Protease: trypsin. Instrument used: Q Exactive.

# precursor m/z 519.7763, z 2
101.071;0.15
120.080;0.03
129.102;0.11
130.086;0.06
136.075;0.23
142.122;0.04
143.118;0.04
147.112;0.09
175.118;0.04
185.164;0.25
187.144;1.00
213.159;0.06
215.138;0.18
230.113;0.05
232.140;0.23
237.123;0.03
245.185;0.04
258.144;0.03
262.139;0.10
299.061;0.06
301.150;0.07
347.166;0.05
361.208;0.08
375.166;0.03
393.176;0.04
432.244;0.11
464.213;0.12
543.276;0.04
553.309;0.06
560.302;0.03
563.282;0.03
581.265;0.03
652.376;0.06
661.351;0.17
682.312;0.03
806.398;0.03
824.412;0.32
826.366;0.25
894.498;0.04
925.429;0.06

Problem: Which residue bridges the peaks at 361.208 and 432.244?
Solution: The gap amounts to 71.036; the matching residue is alanine (A) at residue mass 71.037.

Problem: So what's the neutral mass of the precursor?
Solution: The expression (m/z − 1.00728) × 2 evaluates to 1037.538 Da.

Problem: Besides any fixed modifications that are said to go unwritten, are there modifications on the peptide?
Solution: No reportable modification.

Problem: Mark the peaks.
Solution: 147.112 -> y1+, 262.139 -> y2+, 361.208 -> y3+, 432.244 -> y4+, 560.302 -> y5+, 661.351 -> y6+, 824.412 -> y7+, 215.138 -> b2+, 129.102 -> y1-H2O+, 130.086 -> y1-NH3+, 543.276 -> y5-NH3+, 806.398 -> y7-H2O+, 187.144 -> a2+, 230.113 -> internal TQ, 301.150 -> internal TQA, 375.166 -> internal YTQ-H2O, 393.176 -> internal YTQ, 464.213 -> internal YTQA, 101.071 -> imm(Q), 136.075 -> imm(Y)

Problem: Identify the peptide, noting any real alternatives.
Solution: TLYTQAVDK, probability 0.99

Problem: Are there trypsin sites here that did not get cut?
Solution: None.